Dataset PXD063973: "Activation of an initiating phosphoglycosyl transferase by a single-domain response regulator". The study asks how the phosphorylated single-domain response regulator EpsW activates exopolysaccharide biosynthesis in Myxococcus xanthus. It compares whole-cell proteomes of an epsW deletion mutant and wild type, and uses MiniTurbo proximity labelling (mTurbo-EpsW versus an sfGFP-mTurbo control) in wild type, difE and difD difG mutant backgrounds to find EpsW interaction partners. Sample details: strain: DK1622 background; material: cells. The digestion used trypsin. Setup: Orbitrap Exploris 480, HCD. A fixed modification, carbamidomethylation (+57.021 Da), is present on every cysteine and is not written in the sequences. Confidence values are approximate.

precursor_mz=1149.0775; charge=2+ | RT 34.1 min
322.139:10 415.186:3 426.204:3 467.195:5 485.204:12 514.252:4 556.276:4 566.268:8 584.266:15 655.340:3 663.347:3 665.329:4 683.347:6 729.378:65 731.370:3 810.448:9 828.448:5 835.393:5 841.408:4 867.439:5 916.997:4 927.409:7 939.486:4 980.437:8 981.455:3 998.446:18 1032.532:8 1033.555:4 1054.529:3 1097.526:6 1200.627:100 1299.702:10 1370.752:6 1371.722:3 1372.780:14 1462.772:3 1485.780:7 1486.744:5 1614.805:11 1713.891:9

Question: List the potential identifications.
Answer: SAYYVVEDAVPAGFVPLQEDK (probable)

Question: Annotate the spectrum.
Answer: b3 (322.139) | internal VEDA (415.186) | internal YYV (426.204) | b4-18 (467.195) | b4 (485.204) | a5 (556.276) | b5-18 (566.268) | b5 (584.266) | b6-18 (665.329) | b6 (683.347) | y6 (729.378) | y7-18 (810.448) | y7 (828.448) | b8 (927.409) | b9-18 (980.437) | b9 (998.446) | y9 (1032.532) | b10 (1097.526) | y11 (1200.627) | y12 (1299.702) | y13 (1370.752) | y14 (1485.780) | y15 (1614.805) | y16 (1713.891)

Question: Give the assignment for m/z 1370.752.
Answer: The ion observed at m/z 1370.752 is y13. It represents the last 13 residues (AVPAGFVPLQEDK), charge 1+.

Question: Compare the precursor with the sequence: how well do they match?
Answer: Calc. m/z 1149.0704, error +6.1 ppm.

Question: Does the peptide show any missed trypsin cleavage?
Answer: Zero missed sites.